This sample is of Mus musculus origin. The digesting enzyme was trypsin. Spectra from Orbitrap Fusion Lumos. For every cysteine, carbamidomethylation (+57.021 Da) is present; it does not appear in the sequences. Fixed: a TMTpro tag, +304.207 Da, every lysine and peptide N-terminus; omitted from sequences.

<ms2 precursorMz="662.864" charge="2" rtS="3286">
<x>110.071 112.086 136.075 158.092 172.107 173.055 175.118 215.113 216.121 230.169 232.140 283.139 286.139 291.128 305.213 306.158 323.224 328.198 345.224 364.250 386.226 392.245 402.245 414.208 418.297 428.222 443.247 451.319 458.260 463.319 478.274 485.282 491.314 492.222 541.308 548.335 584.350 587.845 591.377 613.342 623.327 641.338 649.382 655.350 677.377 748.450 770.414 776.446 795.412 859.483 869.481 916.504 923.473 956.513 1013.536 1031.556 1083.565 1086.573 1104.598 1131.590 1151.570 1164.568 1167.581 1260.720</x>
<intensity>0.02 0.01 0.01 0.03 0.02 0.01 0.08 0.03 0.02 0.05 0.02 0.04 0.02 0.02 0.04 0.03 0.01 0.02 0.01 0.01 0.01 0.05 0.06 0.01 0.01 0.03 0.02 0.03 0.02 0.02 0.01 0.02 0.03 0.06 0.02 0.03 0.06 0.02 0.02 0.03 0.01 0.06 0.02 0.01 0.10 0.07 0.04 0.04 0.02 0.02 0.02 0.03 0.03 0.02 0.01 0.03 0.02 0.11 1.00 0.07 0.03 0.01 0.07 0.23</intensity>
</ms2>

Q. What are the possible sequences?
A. SVGEVM[Oxidation]GIGR
Assignment confidence: 99%

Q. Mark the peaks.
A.
mz,ion
677.377,b_4+
175.118,y_1+
748.450,a_5+
402.245,y_4+
584.350,y_6-CH4SO+
392.245,b_1+
776.446,b_5+
770.414,y_8-CH4SO+
305.213,whole tag
491.314,b_2+
158.092,y_1-NH3+
916.504,b_7-CH4SO+
215.113,y_2-NH3+
548.335,b_3+
923.473,b_6+
485.282,y_5-CH4SO+
869.481,y_9-CH4SO+
649.382,a_4+
232.140,y_2+
463.319,a_2+
859.483,b_6-CH4SO+
328.198,y_3-NH3+
112.086,imm R-NH3
364.250,a_1+
345.224,y_3+